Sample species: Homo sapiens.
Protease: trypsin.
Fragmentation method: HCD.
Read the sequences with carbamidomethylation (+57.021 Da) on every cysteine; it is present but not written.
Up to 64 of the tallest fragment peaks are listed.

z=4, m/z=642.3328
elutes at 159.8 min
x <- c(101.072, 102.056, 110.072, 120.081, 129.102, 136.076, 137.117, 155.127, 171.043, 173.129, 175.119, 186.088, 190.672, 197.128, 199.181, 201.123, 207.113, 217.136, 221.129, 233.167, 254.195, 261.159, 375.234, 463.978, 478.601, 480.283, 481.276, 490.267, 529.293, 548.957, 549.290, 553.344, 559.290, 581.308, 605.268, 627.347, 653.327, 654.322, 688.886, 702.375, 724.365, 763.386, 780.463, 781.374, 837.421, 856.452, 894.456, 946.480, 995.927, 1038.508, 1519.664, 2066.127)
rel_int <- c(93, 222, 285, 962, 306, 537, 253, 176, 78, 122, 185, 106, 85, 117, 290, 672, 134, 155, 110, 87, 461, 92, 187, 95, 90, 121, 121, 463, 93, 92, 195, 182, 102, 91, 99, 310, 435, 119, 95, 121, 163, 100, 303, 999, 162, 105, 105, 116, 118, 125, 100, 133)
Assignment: [-17.0265]-QLDQHLDLLKHSNFLGAYDSIR (probable)
Theoretical neutral mass: 2565.2976 Da | Mass error: +1.8 ppm | Explained intensity: 54% | Bonds covered: 10 of 21 | Species: Homo sapiens | Stretches of unproven order: Q1-H5, L6-L8, L9-N13, S20-I21
Explained peaks:
mz,ion
101.072,Imm-Q
110.072,Imm-H
120.081,Imm-F
136.076,Imm-Y
173.129,int SI-28
175.119,y1
197.128,a2
201.123,int SI
207.113,b2-18
233.167,int FL-28
261.159,int FL
375.234,y3
490.267,y4
605.268,b5
653.327,y5
724.365,y6
763.386,b13(2+)
781.374,y7
894.456,y8
946.480,b8